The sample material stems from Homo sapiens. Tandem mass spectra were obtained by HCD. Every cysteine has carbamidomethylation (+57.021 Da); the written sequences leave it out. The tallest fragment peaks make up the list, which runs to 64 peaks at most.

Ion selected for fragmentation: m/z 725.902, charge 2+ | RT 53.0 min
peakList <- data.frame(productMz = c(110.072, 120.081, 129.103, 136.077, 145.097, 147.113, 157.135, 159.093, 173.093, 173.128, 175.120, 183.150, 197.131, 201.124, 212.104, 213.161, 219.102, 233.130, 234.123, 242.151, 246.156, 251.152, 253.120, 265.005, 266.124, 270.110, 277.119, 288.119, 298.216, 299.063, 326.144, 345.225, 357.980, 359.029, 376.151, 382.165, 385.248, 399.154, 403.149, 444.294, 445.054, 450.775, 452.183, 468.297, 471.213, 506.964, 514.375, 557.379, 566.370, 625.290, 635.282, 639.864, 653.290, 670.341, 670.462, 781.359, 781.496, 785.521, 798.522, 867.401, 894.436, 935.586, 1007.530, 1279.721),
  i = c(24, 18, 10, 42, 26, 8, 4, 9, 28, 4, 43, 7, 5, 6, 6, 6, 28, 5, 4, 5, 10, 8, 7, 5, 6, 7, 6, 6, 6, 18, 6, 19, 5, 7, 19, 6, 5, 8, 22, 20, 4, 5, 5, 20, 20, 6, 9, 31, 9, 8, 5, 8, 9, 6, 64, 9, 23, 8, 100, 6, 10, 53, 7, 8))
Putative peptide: TADDLHQLLVVAR [highly likely]
Modified residues: none; Calculated monoisotopic mass: 1449.7940 Da; Intensity explained: 62%; Backbone bonds with an ion: 11 of 12; From protein: Mini-chromosome maintenance complex-binding protein (MCMBP, Q9BTE3); Stretches of unproven order: T1-A2
Assigned peaks:
| m/z | ion |
|---|---|
| 110.07 | imm H |
| 145.10 | a2 |
| 173.09 | b2 |
| 175.12 | y1 |
| 213.16 | internal LV |
| 242.15 | internal QL |
| 246.16 | y2 |
| 251.15 | internal LH |
| 266.12 | internal HQ |
| 270.11 | b3-H2O |
| 288.12 | b3 |
| 345.23 | y3 |
| 403.15 | b4 |
| 444.29 | y4 |
| 468.30 | y8++ |
| 557.38 | y5 |
| 635.28 | b6-H2O |
| 639.86 | y11++ |
| 653.29 | b6 |
| 670.46 | y6 |
| 781.36 | b7 |
| 781.50 | y7-NH3 |
| 798.52 | y7 |
| 894.44 | b8 |
| 935.59 | y8 |
| 1007.53 | b9 |